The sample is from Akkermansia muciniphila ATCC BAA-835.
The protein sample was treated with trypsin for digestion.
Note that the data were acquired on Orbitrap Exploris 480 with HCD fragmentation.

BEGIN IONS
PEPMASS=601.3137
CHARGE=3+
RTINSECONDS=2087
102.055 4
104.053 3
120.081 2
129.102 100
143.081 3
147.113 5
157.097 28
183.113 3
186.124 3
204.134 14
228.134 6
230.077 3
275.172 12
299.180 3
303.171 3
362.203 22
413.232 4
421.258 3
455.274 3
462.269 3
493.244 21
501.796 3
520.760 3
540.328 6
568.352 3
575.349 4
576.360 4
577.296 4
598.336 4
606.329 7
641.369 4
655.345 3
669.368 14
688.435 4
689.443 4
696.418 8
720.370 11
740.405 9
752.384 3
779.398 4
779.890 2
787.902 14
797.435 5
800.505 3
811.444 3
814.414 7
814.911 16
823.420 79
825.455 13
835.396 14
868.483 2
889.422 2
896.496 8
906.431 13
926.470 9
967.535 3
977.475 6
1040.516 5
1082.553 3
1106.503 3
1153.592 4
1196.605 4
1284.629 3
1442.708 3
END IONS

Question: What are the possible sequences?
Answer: GVAARLQEAADNLMSAGK (prob. 99%)

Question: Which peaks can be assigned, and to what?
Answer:
- 147.113: y(1)+ +K
- 204.134: y(2)+ +G
- 275.172: y(3)+ +A
- 362.203: y(4)+ +S
- 493.244: y(5)+ +M
- 606.329: y(6)+ +L
- 720.370: y(7)+ +N
- 835.396: y(8)+ +D
- 906.431: y(9)+ +A
- 977.475: y(10)+ +A
- 1106.503: y(11)+ +E
- 752.384: y(14)++ +RLQ
- 787.902: y(15)++ +A
- 823.420: y(16)++ +A
- 157.097: b(2)+ +GV
- 228.134: b(3)+ +A
- 455.274: b(5)+ +AR
- 568.352: b(6)+ +L
- 696.418: b(7)+ +Q
- 825.455: b(8)+ +E
- 413.232: b(8)++
- 896.496: b(9)+ +A
- 967.535: b(10)+ +A
- 1082.553: b(11)+ +D
- 1196.605: b(12)+ +N
- 655.345: b(13)++ +L
- 186.124: y(2)-H2O+
- 779.398: y(15)-NH3++
- 814.414: y(16)-H2O++
- 814.911: y(16)-NH3++
- 129.102: a(2)+
- 143.081: internal AA
- 230.077: internal DN
- 299.180: internal AAR
- 102.055: immonium E
- 104.053: immonium M

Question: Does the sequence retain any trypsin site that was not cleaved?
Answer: No cut occurred after R5, so the count is 1.

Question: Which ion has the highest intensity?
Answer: You are looking at a(2)+ at m/z 129.102, which corresponds to the first 2 residues (GV), charge 1+, minus CO.